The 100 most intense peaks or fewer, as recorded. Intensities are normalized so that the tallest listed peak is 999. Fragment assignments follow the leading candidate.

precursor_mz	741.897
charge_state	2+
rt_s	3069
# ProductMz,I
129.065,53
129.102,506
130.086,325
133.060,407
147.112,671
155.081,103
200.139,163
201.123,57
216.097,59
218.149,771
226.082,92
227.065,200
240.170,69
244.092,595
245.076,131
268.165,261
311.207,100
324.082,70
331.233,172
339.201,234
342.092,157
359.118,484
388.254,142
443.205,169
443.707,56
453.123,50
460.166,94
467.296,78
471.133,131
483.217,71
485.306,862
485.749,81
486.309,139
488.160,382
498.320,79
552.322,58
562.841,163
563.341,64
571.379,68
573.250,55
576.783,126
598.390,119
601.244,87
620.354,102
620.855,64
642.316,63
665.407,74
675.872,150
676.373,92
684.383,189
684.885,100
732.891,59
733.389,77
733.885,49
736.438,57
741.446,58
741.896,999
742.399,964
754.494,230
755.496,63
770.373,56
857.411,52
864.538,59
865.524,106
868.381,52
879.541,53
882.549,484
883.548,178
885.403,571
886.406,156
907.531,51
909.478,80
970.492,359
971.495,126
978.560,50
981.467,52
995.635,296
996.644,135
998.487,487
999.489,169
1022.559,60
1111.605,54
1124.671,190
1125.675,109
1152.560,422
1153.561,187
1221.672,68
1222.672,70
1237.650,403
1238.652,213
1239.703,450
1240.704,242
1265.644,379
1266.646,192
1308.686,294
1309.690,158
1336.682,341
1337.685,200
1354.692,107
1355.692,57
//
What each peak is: 147.112 y1+ | 218.149 y2+ | 331.233 y3+ | 388.254 y4+ | 485.306 y5+ | 598.390 y6+ | 754.494 y7+ | 882.549 y8+ | 995.635 y9+ | 498.320 y9++ | 1124.671 y10+ | 562.841 y10++ | 1239.703 y11+ | 620.354 y11++ | 684.383 y12++ | 244.092 b2+ | 359.118 b3+ | 488.160 b4+ | 601.244 b5+ | 885.403 b7+ | 443.205 b7++ | 998.487 b8+ | 1152.560 b10+ | 576.783 b10++ | 1265.644 b11+ | 1336.682 b12+ | 129.102 y1-H2O+ | 130.086 y1-NH3+ | 200.139 y2-H2O+ | 201.123 y2-NH3+ | 865.524 y8-NH3+ | 1222.672 y11-NH3+ | 675.872 y12-NH3++ | 226.082 b2-H2O+ | 227.065 b2-NH3+ | 342.092 b3-NH3+ | 471.133 b4-NH3+ | 868.381 b7-NH3+ | 981.467 b8-NH3+ | 216.097 a2+ | 460.166 a4+ | 573.250 a5+ | 857.411 a7+ | 970.492 a8+ | 1237.650 a11+ | 1308.686 a12+ | 732.891 p-H2O++ | 733.389 p-NH3++ | 741.896 p++ | 155.081 PG internal | 245.076 DE internal | 268.165 LPG internal | 339.201 PGLA internal | 443.707 b7++ M+1 | 486.309 y5+ M+1 | 563.341 y10++ M+1 | 620.855 y11++ M+1 | 676.373 y12-NH3++ M+1 | 684.885 y12++ M+1 | 733.885 p-NH3++ M+1 | 742.399 p++ M+1 | 755.496 y7+ M+1 | 883.548 y8+ M+1 | 886.406 b7+ M+1 | 971.495 a8+ M+1 | 996.644 y9+ M+1 | 999.489 b8+ M+1 | 1125.675 y10+ M+1 | 1153.561 b10+ M+1 | 1238.652 a11+ M+1 | 1240.704 y11+ M+1 | 1266.646 b11+ M+1 | 1309.690 a12+ M+1 | 1337.685 b12+ M+1
Candidate peptides:
* DQDEIQRLPGLAK | 99%
Chemical formula: C63H107N19O22
Explained intensity: 90%
Taxon: Homo sapiens

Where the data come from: The biological material was derived from Homo sapiens. The sample: clinical group: histologically normal; time: fetal; material: liver; extract: basic reversed-phase peptide fractionation; method: basic reversed-phase fractionation, LTQ Orbitrap Elite; fraction: 22. Fragmentation method: HCD.